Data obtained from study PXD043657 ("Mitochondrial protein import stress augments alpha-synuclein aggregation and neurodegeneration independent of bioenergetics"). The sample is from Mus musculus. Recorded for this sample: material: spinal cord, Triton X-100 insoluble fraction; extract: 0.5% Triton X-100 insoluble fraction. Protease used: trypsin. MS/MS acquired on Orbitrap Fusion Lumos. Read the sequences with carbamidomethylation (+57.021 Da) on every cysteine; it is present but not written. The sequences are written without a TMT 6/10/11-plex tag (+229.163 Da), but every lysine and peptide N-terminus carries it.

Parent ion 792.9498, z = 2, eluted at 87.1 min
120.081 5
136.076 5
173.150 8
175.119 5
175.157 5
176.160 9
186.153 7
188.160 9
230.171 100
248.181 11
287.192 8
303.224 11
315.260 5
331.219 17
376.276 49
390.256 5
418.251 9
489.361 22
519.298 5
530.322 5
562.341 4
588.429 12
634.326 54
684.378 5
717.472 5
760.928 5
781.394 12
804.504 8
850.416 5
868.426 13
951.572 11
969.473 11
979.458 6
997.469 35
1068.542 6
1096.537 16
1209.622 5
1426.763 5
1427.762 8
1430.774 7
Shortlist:
- TSTDFSEVIK | 99%
Mods: only the fixed ones; Molecular formula: C65[13C]8H119N13[15N]2O23; Precursor error: +2.4 ppm; Explained intensity: 79%; Cleavages seen: 9 of 9; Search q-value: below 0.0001; Protein match: Ankyrin-2 (Ank2, Q8C8R3); Position in protein: 2095-2104; Neutral mass: 1583.885 Da
Peak labels:
120.081 5 F immonium
136.076 5 n/a
173.150 8 n/a
175.119 5 n/a
175.157 5 n/a
176.160 9 n/a
186.153 7 n/a
188.160 9 n/a
230.171 100 cleaved tag
248.181 11 n/a
287.192 8 n/a
303.224 11 a1
315.260 5 n/a
331.219 17 b1
376.276 49 y1
390.256 5 a2
418.251 9 b2
489.361 22 y2
519.298 5 b3
530.322 5 n/a
562.341 4 n/a
588.429 12 y3
634.326 54 b4
684.378 5 n/a
717.472 5 y4
760.928 5 n/a
781.394 12 b5
804.504 8 y5
850.416 5 b6-H2O
868.426 13 b6
951.572 11 y6
969.473 11 a7
979.458 6 b7-H2O
997.469 35 b7
1068.542 6 a8
1096.537 16 b8
1209.622 5 b9
1426.763 5 n/a
1427.762 8 n/a
1430.774 7 n/a